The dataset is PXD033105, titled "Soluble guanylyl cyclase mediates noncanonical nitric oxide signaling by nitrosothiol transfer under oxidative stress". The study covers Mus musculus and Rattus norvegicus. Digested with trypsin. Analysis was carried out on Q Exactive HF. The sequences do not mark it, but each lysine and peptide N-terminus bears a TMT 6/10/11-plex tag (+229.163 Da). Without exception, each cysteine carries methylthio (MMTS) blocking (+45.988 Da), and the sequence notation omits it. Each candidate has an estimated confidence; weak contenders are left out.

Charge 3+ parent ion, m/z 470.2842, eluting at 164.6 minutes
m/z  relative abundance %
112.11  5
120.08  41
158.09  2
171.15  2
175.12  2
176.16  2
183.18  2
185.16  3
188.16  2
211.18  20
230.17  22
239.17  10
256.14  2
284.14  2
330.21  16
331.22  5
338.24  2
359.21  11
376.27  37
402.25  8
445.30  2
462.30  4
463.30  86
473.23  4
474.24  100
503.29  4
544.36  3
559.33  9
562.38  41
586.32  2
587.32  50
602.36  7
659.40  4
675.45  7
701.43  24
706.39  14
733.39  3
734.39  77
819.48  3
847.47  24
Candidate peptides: {"EDLFIVSK": "98%"}
Mods: only the fixed ones
Elemental formula: C60[13C]8H111N11[15N]2O18
Matched intensity: 80%
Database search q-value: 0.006
Neutral mass: 1407.831 Da
Order taken from the database: none
Interpreted peaks:
376.27  y1
463.30  y2
562.38  y3
675.45  y4
359.21  b1
474.24  b2
587.32  b3
734.39  b4
847.47  b5
445.30  y2-H2O
544.36  y3-H2O
331.22  a1
559.33  a3
706.39  a4
819.48  a5
120.08  imm(F)
230.17  tag ion